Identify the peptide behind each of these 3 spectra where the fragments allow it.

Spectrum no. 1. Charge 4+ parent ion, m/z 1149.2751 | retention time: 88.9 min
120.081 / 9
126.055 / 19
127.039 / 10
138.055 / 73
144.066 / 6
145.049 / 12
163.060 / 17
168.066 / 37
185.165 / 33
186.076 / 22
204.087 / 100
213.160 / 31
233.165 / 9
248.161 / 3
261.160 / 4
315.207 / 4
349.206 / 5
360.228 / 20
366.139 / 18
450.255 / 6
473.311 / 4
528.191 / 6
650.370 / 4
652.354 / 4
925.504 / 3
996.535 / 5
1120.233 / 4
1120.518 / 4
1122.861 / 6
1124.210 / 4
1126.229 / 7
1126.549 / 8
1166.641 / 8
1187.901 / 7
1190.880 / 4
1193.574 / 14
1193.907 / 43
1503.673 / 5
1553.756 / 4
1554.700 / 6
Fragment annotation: none made
Peptide call: no reliable match

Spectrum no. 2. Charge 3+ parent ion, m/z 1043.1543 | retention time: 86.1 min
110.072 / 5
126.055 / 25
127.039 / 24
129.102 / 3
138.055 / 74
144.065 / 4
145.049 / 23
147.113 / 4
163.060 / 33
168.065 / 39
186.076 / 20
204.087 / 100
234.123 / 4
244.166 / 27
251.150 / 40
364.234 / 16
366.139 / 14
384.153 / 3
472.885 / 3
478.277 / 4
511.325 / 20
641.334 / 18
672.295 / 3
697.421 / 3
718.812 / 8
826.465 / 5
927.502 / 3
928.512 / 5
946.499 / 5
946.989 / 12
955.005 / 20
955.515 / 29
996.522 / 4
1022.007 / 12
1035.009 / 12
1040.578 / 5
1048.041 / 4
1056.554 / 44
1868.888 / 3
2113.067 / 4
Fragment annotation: 204.087 -> ox HexNAc, 138.055 -> ox HexNAc fragment, 1056.554 -> Y1(2+), 251.150 -> b2, 168.065 -> ox HexNAc-2H2O, 955.515 -> Y0(2+) isotope, 244.166 -> y2, 955.005 -> Y0(2+), 186.076 -> ox HexNAc-H2O, 511.325 -> y5, 641.334 -> b5, 364.234 -> b3, 366.139 -> ox HexHexNAc, 928.512 -> y9 isotope, 110.072 -> imm(H), 826.465 -> y8, 144.065 -> ox HexNAc fragment, 478.277 -> b4, 147.113 -> y1, 927.502 -> y9, 129.102 -> y1-H2O, 697.421 -> y7
Peptide call: LHINYNN[Glycan:HexNAc2Hex5]LTESVGPLPK with an M+2 precursor
Est. probability: 0.90

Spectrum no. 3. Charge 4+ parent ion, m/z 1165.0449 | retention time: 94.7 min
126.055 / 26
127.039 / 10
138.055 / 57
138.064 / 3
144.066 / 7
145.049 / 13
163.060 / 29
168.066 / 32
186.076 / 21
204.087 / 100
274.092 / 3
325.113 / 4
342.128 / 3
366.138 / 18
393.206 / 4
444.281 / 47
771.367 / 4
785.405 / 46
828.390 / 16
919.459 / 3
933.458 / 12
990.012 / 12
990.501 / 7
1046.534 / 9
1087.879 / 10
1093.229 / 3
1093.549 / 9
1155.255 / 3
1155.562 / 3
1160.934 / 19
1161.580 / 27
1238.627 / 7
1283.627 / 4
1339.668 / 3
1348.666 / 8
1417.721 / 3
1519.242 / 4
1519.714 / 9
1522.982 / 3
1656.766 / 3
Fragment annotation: 204.087 -> ox HexNAc, 138.055 -> ox HexNAc fragment, 444.281 -> y4, 785.405 -> y7, 168.066 -> ox HexNAc-2H2O, 186.076 -> ox HexNAc-H2O, 1160.934 -> Y1(3+), 366.138 -> ox HexHexNAc, 828.390 -> b15(2+), 990.012 -> b18(2+), 933.458 -> b17(2+), 1046.534 -> b19(2+), 144.066 -> ox HexNAc fragment, 1238.627 -> b23-NH3(2+), 771.367 -> b14(2+), 393.206 -> y7(2+), 1155.562 -> b10-H2O, 1093.229 -> Y0(3+), 1417.721 -> b26(2+), 342.128 -> internal PED
Peptide call: IEFDERGNVISSHGNPILLN[Glycan:HexNAc2Hex6]SSIPEDPSIK with an M+1 precursor
Est. probability: 0.90

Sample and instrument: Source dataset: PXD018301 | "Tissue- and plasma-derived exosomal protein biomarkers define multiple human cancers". The study covers Homo sapiens and Mus musculus. The proteins were cleaved with trypsin. Which fragmentation method? HCD.